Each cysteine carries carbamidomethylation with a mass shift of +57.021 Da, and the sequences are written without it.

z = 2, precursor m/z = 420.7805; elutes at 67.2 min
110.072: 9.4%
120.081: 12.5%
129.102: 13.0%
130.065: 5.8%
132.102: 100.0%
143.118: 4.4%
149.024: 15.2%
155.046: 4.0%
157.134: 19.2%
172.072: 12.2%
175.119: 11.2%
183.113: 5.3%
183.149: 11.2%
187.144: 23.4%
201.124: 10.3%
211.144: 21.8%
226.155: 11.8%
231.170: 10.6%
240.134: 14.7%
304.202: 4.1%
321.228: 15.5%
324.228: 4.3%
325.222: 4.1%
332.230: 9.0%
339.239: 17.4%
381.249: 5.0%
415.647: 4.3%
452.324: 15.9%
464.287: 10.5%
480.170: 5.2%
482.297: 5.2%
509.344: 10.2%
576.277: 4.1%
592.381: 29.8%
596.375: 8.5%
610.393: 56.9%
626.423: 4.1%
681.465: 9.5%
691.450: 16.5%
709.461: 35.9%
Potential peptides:
- KPLIGTVL (confident, 99%)
PTMs: none; Formula: C40H73N9O10; Theoretical neutral mass: 839.5480 Da; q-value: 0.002; Protein: Cadherin-5 (CDH5, P33151); Organism: Homo sapiens; Neutral mass: 839.546 Da; Cleavage: one end was not made by the enzyme; Order taken from the database: K1-P2
Assigned peaks: y1 at 132.10, y2 at 231.17, b2 at 226.16, b3 at 339.24, b4 at 452.32, b5 at 509.34, b6 at 610.39, b7 at 709.46, b3-H2O at 321.23, b6-H2O at 592.38, b7-H2O at 691.45, a7 at 681.47, int. TV-H2O at 183.11, int. PL-CO at 183.15, int. TV at 201.12, int. PL at 211.14, int. PLI at 324.23, int. PLIG at 381.25, int. PLIGT at 482.30

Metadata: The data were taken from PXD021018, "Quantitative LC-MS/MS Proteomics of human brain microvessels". The sample under study is from Homo sapiens. The sample: material: brain microvessels; extract: tryptic peptides (FASP). Cleaved with trypsin. Spectra were recorded on Q Exactive HF using HCD fragmentation.